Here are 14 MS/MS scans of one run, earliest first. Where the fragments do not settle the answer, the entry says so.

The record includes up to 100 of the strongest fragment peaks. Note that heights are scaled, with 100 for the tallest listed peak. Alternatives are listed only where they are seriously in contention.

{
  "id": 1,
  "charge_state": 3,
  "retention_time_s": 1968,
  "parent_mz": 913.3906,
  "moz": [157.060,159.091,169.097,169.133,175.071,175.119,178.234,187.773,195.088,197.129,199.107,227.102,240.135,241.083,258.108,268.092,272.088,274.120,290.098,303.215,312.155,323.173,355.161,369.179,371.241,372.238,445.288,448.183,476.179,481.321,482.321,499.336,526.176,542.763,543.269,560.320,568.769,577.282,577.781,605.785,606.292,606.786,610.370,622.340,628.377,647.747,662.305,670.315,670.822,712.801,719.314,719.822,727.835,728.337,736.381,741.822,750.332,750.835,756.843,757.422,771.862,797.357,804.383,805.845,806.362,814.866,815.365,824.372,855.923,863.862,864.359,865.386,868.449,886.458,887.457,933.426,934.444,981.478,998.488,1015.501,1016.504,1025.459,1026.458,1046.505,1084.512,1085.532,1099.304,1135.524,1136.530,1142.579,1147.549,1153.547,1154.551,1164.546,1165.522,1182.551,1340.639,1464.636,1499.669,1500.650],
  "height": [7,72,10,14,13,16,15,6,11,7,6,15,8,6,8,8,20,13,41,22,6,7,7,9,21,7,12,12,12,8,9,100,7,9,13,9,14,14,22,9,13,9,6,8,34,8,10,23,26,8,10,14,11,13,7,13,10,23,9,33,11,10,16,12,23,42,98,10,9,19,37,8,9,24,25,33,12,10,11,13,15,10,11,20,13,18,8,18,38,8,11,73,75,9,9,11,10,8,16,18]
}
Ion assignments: 303.215 y2 | 499.336 y4 | 628.377 y5 | 757.422 y6 | 886.458 y7 | 1015.501 y8 | 1135.524 y20²⁺ | 481.321 y4-H2O | 610.370 y5-H2O | 868.449 y7-H2O | 998.488 y8-NH3 | 1084.512 y9-H2O | 542.763 y9-H2O²⁺ | 543.269 y9-NH3²⁺ | 824.372 y14-NH3²⁺ | 272.088 int. SSD-H2O | 290.098 int. SSD | 476.179 int. SSDW | 159.091 imm. W | 887.457 y7 13C | 1016.504 y8 13C
First choice: NS[Phospho]WGGFSEKSSDWSSEEEEPVRK selected as M+1
Conf.: 0.50
Other candidates: NSWGGFSEKSSDWSS[Phospho]EEEEPVRK selected as M+1, 0.30
The peaks do not settle the modification site.

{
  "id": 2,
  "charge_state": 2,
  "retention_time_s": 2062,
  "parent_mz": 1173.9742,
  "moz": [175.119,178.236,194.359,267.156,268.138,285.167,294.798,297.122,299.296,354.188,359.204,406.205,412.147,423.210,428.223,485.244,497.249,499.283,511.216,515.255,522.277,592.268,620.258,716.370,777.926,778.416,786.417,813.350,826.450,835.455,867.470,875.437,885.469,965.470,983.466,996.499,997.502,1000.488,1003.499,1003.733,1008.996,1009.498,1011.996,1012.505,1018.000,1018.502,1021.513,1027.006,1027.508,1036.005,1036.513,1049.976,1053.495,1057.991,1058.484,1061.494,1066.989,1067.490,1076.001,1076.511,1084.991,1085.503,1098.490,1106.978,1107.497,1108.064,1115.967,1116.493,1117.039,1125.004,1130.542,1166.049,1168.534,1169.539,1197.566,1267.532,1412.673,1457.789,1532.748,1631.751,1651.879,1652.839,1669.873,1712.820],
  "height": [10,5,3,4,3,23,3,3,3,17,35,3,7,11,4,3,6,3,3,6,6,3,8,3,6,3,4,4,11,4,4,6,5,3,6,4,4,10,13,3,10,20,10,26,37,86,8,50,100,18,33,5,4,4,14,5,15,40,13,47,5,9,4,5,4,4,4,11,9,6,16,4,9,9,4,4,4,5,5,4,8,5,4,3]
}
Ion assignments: 175.119 y1 | 359.204 y3 | 813.350 y7 | 1098.490 y10 | 285.167 b2 | 428.223 y4-H3PO4 | 515.255 y5-H3PO4 | 786.417 y8-H3PO4 | 267.156 b2-H2O | 268.138 b2-NH3 | 354.188 b3-H3PO4 | 620.258 b5-H3PO4
First choice: RQS[Phospho]S[Phospho]VTSQSQDVASLSS[Phospho]PSR
Conf.: 0.50
Other candidates: RQS[Phospho]SVTSQS[Phospho]QDVASLSS[Phospho]PSR, 0.15; RQS[Phospho]SVTS[Phospho]QSQDVASLSS[Phospho]PSR, 0.10; RQS[Phospho]SVT[Phospho]SQSQDVASLSS[Phospho]PSR, 0.05
The peaks do not settle the modification site.

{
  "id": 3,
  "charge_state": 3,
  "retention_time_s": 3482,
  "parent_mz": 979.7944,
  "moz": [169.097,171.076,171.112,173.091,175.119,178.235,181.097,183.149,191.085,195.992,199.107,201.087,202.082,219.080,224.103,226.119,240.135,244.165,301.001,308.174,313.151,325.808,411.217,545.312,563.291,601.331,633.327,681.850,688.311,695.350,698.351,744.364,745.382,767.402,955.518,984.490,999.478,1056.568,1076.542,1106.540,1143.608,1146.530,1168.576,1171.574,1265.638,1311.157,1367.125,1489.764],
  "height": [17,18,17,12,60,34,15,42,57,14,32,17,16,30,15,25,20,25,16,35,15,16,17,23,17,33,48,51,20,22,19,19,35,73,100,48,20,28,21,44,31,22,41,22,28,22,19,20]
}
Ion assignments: 175.119 y1 | 545.312 y4 | 745.382 y6 | 955.518 y8 | 1056.568 y9 | 1143.608 y10 | 1489.764 y14 | 219.080 b2 | 563.291 y10-H2O²⁺ | 1106.540 y21-H3PO4²⁺ | 1146.530 y21-H2O²⁺ | 191.085 a2
First choice: M[Oxidation]APTPIPTRS[Phospho]PSDSSTASTPIAEQIER selected as M+1
Conf.: 0.55
Other candidates: M[Oxidation]APTPIPTRSPS[Phospho]DSSTASTPIAEQIER selected as M+1, 0.10; M[Oxidation]APTPIPT[Phospho]RSPSDSSTASTPIAEQIER selected as M+1, 0.10
The peaks do not settle the modification site.

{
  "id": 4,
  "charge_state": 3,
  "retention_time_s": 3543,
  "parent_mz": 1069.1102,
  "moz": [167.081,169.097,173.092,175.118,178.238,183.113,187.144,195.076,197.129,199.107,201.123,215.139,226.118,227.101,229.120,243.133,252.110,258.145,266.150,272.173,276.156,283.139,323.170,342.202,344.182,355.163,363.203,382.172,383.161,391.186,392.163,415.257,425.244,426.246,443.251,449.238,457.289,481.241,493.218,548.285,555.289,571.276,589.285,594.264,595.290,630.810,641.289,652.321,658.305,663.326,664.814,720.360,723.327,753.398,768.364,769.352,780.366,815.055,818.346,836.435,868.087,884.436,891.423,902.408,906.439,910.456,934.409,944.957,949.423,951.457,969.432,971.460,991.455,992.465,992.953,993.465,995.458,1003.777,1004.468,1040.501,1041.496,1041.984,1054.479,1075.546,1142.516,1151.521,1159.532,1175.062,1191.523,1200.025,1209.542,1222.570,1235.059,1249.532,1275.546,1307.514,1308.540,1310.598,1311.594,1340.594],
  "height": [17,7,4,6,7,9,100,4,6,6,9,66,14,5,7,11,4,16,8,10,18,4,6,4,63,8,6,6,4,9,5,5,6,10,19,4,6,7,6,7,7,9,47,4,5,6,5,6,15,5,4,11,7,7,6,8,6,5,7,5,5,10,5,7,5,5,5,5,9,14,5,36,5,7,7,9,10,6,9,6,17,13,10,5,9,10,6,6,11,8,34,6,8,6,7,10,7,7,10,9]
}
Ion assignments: 276.156 y2 | 391.186 y3 | 589.285 y5 | 1307.514 y10 | 215.139 b2 | 344.182 b3 | 443.251 b4 | 258.145 y2-H2O | 571.276 y5-H2O | 658.305 y6-H3PO4 | 949.423 y8-H3PO4 | 1209.542 y10-H3PO4 | 1310.598 y11-H3PO4 | 1200.025 y22-H3PO4²⁺ | 197.129 b2-H2O | 425.244 b4-H2O | 187.144 a2 | 415.257 a4 | 183.113 int. VT-H2O | 199.107 int. TP | 201.123 int. VT | 229.120 int. EV | 243.133 int. LE | 342.202 int. LEV | 1311.594 y11-H3PO4 13C
First choice: TLEVVS[Phospho]PS[Phospho]QSVTGSAGHTPYYQS[Phospho]PTDEK
Conf.: 0.45
Other candidates: TLEVVS[Phospho]PSQS[Phospho]VTGSAGHTPYYQS[Phospho]PTDEK, 0.45
The peaks do not settle the modification site.

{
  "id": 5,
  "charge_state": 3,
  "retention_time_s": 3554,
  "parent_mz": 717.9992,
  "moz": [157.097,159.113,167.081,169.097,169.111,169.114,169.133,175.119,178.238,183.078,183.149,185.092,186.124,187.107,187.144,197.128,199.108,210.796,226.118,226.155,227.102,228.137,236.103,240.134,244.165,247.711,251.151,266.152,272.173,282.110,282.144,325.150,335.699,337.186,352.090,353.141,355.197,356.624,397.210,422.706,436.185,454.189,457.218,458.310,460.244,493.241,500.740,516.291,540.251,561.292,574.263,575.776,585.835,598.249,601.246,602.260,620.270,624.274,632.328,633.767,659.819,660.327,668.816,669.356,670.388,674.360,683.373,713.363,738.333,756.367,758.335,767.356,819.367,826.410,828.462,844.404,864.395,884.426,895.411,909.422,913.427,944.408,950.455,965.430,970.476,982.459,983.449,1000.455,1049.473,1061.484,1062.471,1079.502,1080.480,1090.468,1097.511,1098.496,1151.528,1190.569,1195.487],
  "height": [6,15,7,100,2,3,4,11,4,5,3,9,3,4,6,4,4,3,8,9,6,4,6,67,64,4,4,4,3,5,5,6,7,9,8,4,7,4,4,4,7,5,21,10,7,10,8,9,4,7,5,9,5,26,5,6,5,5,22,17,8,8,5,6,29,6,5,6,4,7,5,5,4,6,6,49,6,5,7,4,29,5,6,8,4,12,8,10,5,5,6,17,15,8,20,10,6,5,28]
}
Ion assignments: 175.119 y1 | 458.310 y4 | 670.388 y6 | 335.699 y6²⁺ | 828.462 y8 | 187.107 b2 | 574.263 b5 | 169.097 b2-H2O | 756.367 b7-H3PO4 | 982.459 b9-H3PO4 | 159.113 a2 | 397.210 int. PDAL
First choice: SVSYHLS[Phospho]PEENSAPDALVR selected as M+1
Conf.: 0.40
Other candidates: none

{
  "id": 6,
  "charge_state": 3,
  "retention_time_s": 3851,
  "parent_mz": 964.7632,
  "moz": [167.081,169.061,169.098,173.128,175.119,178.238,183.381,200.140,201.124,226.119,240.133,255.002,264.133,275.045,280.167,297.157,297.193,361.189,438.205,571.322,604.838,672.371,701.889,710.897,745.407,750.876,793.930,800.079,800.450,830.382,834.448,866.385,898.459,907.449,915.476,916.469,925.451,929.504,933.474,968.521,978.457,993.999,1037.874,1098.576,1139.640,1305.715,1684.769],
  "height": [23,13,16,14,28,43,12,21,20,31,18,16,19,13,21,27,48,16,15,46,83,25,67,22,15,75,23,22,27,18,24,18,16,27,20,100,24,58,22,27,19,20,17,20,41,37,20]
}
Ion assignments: 175.119 y1 | 361.189 y3 | 571.322 y5 | 672.371 y6 | 800.450 y7 | 929.504 y8 | 1139.640 y10 | 750.876 y13²⁺ | 201.124 b2 | 604.838 y11-H3PO4²⁺ | 1305.715 y12-H3PO4 | 701.889 y13-H3PO4²⁺ | 745.407 y14-H3PO4²⁺ | 793.930 y15-H3PO4²⁺ | 280.167 b3-H2O | 830.382 b8-H3PO4 | 173.128 a2 | 169.098 int. PA | 200.140 int. AK | 297.193 int. PAK
First choice: LSPAKS[Phospho]PS[Phospho]LS[Phospho]PSPPS[Phospho]PIEKTPLGER
Conf.: 0.70
Other candidates: LS[Phospho]PAKS[Phospho]PSLS[Phospho]PSPPS[Phospho]PIEKTPLGER, 0.15
The peaks do not settle the modification site.

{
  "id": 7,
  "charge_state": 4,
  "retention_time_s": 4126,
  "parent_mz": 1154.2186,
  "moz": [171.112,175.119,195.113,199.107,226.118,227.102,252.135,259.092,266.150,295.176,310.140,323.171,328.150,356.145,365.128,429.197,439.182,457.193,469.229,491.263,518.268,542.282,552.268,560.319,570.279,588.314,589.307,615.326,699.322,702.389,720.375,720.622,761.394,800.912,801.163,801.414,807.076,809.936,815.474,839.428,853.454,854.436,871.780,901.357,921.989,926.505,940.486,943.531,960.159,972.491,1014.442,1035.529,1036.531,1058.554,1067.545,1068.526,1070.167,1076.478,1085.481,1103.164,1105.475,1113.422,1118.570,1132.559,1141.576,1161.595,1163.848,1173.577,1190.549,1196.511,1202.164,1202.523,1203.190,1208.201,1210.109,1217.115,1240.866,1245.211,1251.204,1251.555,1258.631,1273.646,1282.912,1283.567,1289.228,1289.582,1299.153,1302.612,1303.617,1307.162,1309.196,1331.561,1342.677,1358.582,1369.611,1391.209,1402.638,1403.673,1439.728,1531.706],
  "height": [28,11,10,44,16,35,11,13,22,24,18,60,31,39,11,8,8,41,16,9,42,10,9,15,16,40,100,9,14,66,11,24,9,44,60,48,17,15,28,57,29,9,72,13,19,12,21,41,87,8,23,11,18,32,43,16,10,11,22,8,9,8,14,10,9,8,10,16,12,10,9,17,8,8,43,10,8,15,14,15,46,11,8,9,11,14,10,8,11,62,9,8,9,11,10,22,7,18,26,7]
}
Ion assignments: none
First choice: no reliable match

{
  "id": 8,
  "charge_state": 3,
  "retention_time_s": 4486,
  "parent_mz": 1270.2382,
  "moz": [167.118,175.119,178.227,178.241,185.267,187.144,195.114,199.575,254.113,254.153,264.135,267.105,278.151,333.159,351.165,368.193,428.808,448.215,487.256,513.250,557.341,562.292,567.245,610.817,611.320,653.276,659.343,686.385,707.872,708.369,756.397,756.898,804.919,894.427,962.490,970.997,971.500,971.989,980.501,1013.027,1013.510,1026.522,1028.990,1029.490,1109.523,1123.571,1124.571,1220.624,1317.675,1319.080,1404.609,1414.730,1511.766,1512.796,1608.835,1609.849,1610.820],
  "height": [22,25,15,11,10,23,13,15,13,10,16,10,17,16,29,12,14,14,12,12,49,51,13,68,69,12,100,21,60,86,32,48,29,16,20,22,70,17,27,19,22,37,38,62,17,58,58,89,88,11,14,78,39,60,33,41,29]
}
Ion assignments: 175.119 y1 | 557.341 y5 | 686.385 y6 | 1026.522 y9 | 1123.571 y10 | 562.292 y10²⁺ | 1220.624 y11 | 610.817 y11²⁺ | 1317.675 y12 | 659.343 y12²⁺ | 1414.730 y13 | 707.872 y13²⁺ | 1511.766 y14 | 756.397 y14²⁺ | 1608.835 y15 | 804.919 y15²⁺ | 1028.990 y19²⁺ | 487.256 b5 | 254.153 b3-H2O | 187.144 a2 | 167.118 int. PP-CO | 195.114 int. PP | 567.245 int. PPNEE | 611.320 y11²⁺ 13C | 708.369 y13²⁺ 13C | 756.898 y14²⁺ 13C | 1029.490 y19²⁺ 13C | 1124.571 y10 13C | 1609.849 y15 13C
First choice: TLGSQS[Phospho]FNTSDSTMLTPPSS[Phospho]PPPPPPPNEEPATLR selected as M+1
Conf.: 0.10
Other candidates: T[Phospho]LGSQSFNTSDSTMLTPPSS[Phospho]PPPPPPPNEEPATLR selected as M+1, 0.10; TLGSQSFNTS[Phospho]DSTMLTPPSS[Phospho]PPPPPPPNEEPATLR selected as M+1, 0.10; TLGSQSFNTSDSTMLT[Phospho]PPSS[Phospho]PPPPPPPNEEPATLR selected as M+1, 0.10
The peaks do not settle the modification site.

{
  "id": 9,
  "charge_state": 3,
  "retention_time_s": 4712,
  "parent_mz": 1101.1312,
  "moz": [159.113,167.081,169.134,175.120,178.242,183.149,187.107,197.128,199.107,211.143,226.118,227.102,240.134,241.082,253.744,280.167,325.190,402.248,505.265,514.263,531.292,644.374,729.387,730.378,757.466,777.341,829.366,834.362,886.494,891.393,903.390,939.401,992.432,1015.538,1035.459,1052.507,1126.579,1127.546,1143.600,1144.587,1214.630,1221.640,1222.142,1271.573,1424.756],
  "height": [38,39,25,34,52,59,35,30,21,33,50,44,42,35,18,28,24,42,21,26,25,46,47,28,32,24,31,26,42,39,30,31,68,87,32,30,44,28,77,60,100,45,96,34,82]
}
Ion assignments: 175.120 y1 | 402.248 y3 | 531.292 y4 | 644.374 y5 | 757.466 y6 | 886.494 y7 | 1015.538 y8 | 1143.600 y9 | 1214.630 y10 | 1424.756 y12 | 187.107 b2 | 514.263 y4-NH3 | 1126.579 y9-NH3 | 159.113 a2
First choice: SVVNS[Phospho]PHHS[Phospho]TQS[Phospho]DTC[Carbamidomethyl]PLAQEEILEINR
Conf.: 0.20
Other candidates: SVVNS[Phospho]PHHS[Phospho]T[Phospho]QSDTC[Carbamidomethyl]PLAQEEILEINR, 0.15; SVVNS[Phospho]PHHS[Phospho]TQSDT[Phospho]C[Carbamidomethyl]PLAQEEILEINR, 0.10; SVVNS[Phospho]PHHSTQS[Phospho]DT[Phospho]C[Carbamidomethyl]PLAQEEILEINR, 0.10
The peaks do not settle the modification site.

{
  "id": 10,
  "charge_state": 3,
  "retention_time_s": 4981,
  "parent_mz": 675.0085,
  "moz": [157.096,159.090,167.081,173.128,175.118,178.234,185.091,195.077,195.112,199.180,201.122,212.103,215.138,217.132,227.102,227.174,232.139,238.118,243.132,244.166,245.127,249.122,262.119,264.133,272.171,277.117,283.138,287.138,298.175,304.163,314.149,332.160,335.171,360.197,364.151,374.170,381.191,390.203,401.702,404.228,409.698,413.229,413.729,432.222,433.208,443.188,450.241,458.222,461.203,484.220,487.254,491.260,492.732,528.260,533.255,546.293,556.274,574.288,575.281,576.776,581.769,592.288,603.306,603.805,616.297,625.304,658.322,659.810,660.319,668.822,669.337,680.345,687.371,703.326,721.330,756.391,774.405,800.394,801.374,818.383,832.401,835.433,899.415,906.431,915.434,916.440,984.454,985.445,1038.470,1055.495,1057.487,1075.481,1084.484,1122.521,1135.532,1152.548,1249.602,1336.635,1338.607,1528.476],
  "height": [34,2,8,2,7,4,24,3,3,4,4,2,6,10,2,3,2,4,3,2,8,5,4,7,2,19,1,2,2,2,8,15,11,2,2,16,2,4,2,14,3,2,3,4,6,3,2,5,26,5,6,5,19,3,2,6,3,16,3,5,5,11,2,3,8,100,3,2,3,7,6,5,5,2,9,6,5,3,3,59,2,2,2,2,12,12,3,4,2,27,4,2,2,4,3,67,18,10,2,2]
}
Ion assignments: 175.118 y1 | 360.197 y3 | 592.288 y5 | 721.330 y6 | 818.383 y7 | 409.698 y7²⁺ | 915.434 y8 | 458.222 y8²⁺ | 984.454 y9 | 492.732 y9²⁺ | 1055.495 y10 | 1152.548 y11 | 576.776 y11²⁺ | 1249.602 y12 | 625.304 y12²⁺ | 1336.635 y13 | 668.822 y13²⁺ | 185.091 b2 | 332.160 b3 | 461.203 b4 | 574.288 b5 | 687.371 b6 | 774.405 b7 | 703.326 y6-H2O | 484.220 y9-NH3²⁺ | 1038.470 y10-NH3 | 1135.532 y11-NH3 | 616.297 y12-H2O²⁺ | 659.810 y13-H2O²⁺ | 167.081 b2-H2O | 314.149 b3-H2O | 443.188 b4-H2O | 556.274 b5-H2O | 756.391 b7-H2O | 157.096 a2 | 304.163 a3 | 433.208 a4 | 546.293 a5 | 173.128 int. IS-CO | 195.112 int. PP | 199.180 int. II-CO | 201.122 int. IS | 215.138 int. EI-CO | 217.132 int. PF-CO | 227.102 int. PE | 227.174 int. II | 238.118 int. PAS[Dehydrated] | 243.132 int. EI | 245.127 int. PF | 249.122 int. FE-CO | 264.133 int. S[Dehydrated]PP | 277.117 int. FE | 298.175 int. ISP | 335.171 int. PPAS[Dehydrated] | 374.170 int. PFE | 390.203 int. FEI | 432.222 int. PPAS[Dehydrated]P | 487.254 int. PFEI | 916.440 y8 13C
First choice: SPFEIISPPAS[Dehydrated]PPEMTGQR
Conf.: 0.90
Other candidates: none
Elemental formula: C90H139N23O28S
Monoisotopic mass: 2021.9881 Da
Error: +7.7 ppm
Matched intensity: 85%
Order not fixed by the main ion series: S1-P2, M15-T16, G17-Q18

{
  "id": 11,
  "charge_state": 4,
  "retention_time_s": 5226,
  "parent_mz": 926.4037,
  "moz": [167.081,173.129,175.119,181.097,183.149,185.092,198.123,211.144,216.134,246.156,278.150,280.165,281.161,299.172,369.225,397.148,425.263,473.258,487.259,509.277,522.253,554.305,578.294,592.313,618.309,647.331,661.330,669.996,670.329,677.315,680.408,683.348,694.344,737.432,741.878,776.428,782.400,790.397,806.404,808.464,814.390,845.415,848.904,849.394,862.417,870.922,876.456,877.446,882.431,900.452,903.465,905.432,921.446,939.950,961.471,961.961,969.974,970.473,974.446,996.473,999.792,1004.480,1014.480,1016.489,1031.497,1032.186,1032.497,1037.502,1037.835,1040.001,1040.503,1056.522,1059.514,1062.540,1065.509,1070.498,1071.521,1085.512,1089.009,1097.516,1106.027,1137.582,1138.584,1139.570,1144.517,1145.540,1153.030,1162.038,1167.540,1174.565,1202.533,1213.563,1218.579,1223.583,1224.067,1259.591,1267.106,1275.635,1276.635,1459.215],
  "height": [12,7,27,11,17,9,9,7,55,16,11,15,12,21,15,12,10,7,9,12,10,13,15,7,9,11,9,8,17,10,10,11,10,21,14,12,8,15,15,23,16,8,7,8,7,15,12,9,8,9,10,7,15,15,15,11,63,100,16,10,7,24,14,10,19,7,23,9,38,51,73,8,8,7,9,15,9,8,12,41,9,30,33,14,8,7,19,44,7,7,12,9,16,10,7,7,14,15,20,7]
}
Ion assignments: 175.119 y1 | 425.263 y3 | 554.305 y4 | 683.348 y5 | 814.390 y6 | 1014.480 y8 | 1085.512 y9 | 1213.563 y10 | 741.878 y12²⁺ | 806.404 y13²⁺ | 870.922 y14²⁺ | 921.446 y15²⁺ | 969.974 y16²⁺ | 216.134 b2 | 397.148 b3 | 862.417 y14-NH3²⁺ | 1004.480 y17-H3PO4²⁺ | 1040.001 y18-H3PO4²⁺ | 1097.516 y19-H3PO4²⁺ | 1162.038 y20-H3PO4²⁺ | 1218.579 y21-H3PO4²⁺ | 1267.106 y22-H3PO4²⁺ | 198.123 b2-H2O | 299.172 b3-H3PO4 | 974.446 b9-H3PO4 | 970.473 y16²⁺ 13C | 1040.503 y18-H3PO4²⁺ 13C
First choice: SKT[Phospho]PPSNLS[Phospho]PIEDAS[Phospho]PTEELRQAAEMEELHR
Conf.: 0.80
Other candidates: S[Phospho]KTPPSNLS[Phospho]PIEDAS[Phospho]PTEELRQAAEMEELHR, 0.10
The peaks do not settle the modification site.

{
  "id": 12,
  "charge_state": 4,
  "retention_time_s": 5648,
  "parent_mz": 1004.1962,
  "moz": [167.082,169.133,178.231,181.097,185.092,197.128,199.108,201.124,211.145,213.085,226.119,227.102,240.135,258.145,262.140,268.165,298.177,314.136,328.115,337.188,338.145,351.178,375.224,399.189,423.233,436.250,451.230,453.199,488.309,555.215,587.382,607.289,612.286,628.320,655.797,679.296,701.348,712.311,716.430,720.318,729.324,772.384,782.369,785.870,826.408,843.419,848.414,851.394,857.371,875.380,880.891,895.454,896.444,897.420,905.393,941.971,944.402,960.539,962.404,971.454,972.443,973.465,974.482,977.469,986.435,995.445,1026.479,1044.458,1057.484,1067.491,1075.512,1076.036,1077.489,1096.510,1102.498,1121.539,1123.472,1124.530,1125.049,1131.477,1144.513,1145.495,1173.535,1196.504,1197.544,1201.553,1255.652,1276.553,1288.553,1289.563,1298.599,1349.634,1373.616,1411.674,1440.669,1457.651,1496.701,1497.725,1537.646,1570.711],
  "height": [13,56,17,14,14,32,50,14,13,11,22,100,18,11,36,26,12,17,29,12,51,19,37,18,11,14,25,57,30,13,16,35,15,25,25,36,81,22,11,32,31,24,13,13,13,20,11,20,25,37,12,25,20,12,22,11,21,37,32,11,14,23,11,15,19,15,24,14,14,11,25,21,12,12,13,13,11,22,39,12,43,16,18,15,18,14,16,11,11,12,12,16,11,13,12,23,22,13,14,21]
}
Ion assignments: 262.140 y2 | 375.224 y3 | 488.309 y4 | 587.382 y5 | 960.539 y8 | 1173.535 y20²⁺ | 986.435 y33⁴⁺ | 338.145 b3 | 451.230 b4 | 226.119 b4²⁺ | 712.311 b6 | 875.380 b7 | 962.404 b8 | 1255.652 y11-H3PO4 | 1026.479 y18-H3PO4²⁺ | 857.371 b7-H2O | 944.402 b8-H2O | 1057.484 b9-H2O | 1144.513 b10-H3PO4 | 1457.651 b13-H3PO4 | 729.324 b13-H3PO4²⁺ | 1570.711 b14-H3PO4 | 785.870 b14-H3PO4²⁺ | 423.233 a4 | 240.135 int. VAS-H2O | 258.145 int. VAS | 268.165 int. PVA | 314.136 int. PSE
First choice: AEHIC[Carbamidomethyl]TYSLS[Phospho]PSELPVASVEKDS[Phospho]PES[Phospho]PFEVIIDK
Conf.: 0.45
Other candidates: AEHIC[Carbamidomethyl]TYSLS[Phospho]PSELPVAS[Phospho]VEKDSPES[Phospho]PFEVIIDK, 0.35; AEHIC[Carbamidomethyl]TYSLSPS[Phospho]ELPVASVEKDS[Phospho]PES[Phospho]PFEVIIDK, 0.05; AEHIC[Carbamidomethyl]TYSLSPS[Phospho]ELPVAS[Phospho]VEKDSPES[Phospho]PFEVIIDK, 0.05
The peaks do not settle the modification site.

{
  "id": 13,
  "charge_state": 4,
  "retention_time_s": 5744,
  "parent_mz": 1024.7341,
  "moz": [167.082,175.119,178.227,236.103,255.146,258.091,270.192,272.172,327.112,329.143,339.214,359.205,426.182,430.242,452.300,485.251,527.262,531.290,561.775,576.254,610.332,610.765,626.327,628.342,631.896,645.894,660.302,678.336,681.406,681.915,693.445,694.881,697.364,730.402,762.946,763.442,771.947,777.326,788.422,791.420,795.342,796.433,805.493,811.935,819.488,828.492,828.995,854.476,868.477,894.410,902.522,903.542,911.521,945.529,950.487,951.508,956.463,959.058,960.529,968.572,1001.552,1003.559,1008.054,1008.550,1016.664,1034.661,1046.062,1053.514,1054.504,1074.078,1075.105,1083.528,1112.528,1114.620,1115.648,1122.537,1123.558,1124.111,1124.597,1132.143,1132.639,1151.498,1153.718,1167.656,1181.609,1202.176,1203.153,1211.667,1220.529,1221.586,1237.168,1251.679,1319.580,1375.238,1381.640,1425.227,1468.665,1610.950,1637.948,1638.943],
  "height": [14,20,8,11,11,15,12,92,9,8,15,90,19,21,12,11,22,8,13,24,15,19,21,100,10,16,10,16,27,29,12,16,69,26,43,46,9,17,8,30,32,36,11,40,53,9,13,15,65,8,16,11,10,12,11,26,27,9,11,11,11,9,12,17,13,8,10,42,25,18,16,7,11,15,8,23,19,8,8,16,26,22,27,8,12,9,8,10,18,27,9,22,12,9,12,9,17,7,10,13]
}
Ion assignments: 175.119 y1 | 272.172 y2 | 359.205 y3 | 430.242 y4 | 531.290 y5 | 628.342 y6 | 795.342 y7 | 894.410 y8 | 1151.498 y10 | 576.254 y10²⁺ | 270.192 b2 | 678.336 b5 | 791.420 b6 | 1001.552 b8 | 694.881 b11²⁺ | 730.402 b12²⁺ | 811.935 b13²⁺ | 868.477 b14²⁺ | 960.529 b16²⁺ | 1074.078 b19²⁺ | 255.146 y2-NH3 | 610.332 y6-H2O | 697.364 y7-H3PO4 | 777.326 y7-H2O | 796.433 y8-H3PO4 | 956.463 y9-H3PO4 | 1053.514 y10-H3PO4 | 527.262 y10-H3PO4²⁺ | 1220.529 y11-H3PO4 | 610.765 y11-H3PO4²⁺ | 1319.580 y12-H3PO4 | 660.302 y12-H3PO4²⁺ | 339.214 b3-H3PO4 | 452.300 b4-H3PO4 | 693.445 b6-H3PO4 | 1016.664 b9-H3PO4 | 1153.718 b10-H3PO4 | 645.894 b11-H3PO4²⁺ | 681.406 b12-H3PO4²⁺ | 762.946 b13-H3PO4²⁺ | 1637.948 b14-H3PO4 | 819.488 b14-H3PO4²⁺ | 911.521 b16-H3PO4²⁺ | 951.508 b16-H2O²⁺ | 1008.054 b17-H2O²⁺ | 1008.550 b17-NH3²⁺ | 1132.143 b21-H3PO4²⁺ | 1167.656 b22-H3PO4²⁺ | 258.091 int. PC[Carbamidomethyl] | 485.251 int. HAYL | 763.442 b13-H3PO4²⁺ 13C | 1132.639 b21-H3PO4²⁺ 13C | 1638.943 b14-H3PO4 13C
First choice: RLS[Phospho]LQLPILHHAYLPSIGGVDASC[Carbamidomethyl]VS[Phospho]PC[Carbamidomethyl]VS[Phospho]PTASPR
Conf.: 0.95
Other candidates: none
Elemental formula: C169H278N49O59P3S2
Monoisotopic mass: 4094.8914 Da
Error: +3.9 ppm
Matched intensity: 70%
Order not fixed by the main ion series: R1-L2, S3-Q5, P7-I8, L9-H11, P15-S16, I17-G19, V20-S26, P27-C28

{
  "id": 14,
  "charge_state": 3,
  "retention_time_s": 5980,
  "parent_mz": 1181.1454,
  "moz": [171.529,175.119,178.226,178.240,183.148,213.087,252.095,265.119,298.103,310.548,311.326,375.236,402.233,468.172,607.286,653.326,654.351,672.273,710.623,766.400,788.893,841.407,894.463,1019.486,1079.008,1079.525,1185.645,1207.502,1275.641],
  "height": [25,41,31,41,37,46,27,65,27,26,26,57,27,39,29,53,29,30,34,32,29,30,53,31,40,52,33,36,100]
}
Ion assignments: 175.119 y1 | 375.236 y3 | 653.326 y5 | 894.463 y7 | 1275.641 y10 | 1079.008 y18²⁺ | 1019.486 y17-H2O²⁺ | 265.119 a2
First choice: YEEGES[Phospho]EAES[Phospho]ITSFMDVSNPFHQLYDTVR selected as M+1
Conf.: 0.35
Other candidates: YEEGESEAES[Phospho]ITS[Phospho]FMDVSNPFHQLYDTVR selected as M+1, 0.10; YEEGESEAES[Phospho]ITSFMDVS[Phospho]NPFHQLYDTVR selected as M+1, 0.10; YEEGES[Phospho]EAESITS[Phospho]FMDVSNPFHQLYDTVR selected as M+1, 0.10
The peaks do not settle the modification site.

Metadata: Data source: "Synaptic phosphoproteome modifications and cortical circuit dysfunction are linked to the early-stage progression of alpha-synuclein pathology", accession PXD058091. This one is from Mus musculus. Experimental condition: strain: C57; material: sensorimotor cortex homogenate; treatment: monomeric alpha-synuclein (control); time: 3 months post-injection; extract: phosphopeptide enrichment (PolyMAC). The peptides result from digestion with trypsin. The instrument in this experiment was Orbitrap Fusion Lumos; ions were fragmented by HCD.